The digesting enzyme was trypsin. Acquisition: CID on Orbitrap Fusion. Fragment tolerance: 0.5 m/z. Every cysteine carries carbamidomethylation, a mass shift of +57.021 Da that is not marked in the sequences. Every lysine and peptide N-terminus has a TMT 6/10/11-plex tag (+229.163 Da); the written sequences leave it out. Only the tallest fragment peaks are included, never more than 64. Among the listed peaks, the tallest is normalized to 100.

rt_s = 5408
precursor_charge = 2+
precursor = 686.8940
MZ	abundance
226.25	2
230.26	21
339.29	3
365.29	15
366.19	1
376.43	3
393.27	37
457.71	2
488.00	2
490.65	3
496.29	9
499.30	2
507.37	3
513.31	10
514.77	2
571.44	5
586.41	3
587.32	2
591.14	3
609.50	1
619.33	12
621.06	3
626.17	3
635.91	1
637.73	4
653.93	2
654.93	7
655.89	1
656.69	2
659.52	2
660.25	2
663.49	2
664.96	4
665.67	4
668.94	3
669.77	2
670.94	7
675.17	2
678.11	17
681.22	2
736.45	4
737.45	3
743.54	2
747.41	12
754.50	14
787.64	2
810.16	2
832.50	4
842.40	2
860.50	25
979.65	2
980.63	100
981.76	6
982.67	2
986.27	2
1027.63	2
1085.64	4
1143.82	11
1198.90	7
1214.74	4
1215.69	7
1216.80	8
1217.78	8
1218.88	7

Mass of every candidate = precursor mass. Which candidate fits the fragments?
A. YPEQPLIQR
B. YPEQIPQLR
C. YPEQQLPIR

Final answer: B, YPEQIPQLR.

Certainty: 0.99
Fragment annotation: a1 at 365.29 | b1 at 393.27 | y4-NH3 at 496.29 | y4 at 513.31 | b3 at 619.33 | precursor-H2O++ at 678.11 | y6-H2O at 736.45 | b4 at 747.41 | y6 at 754.50 | a5 at 832.50 | b5 at 860.50 | y8 at 980.63 | y8 isotope at 981.76 | b7 at 1085.64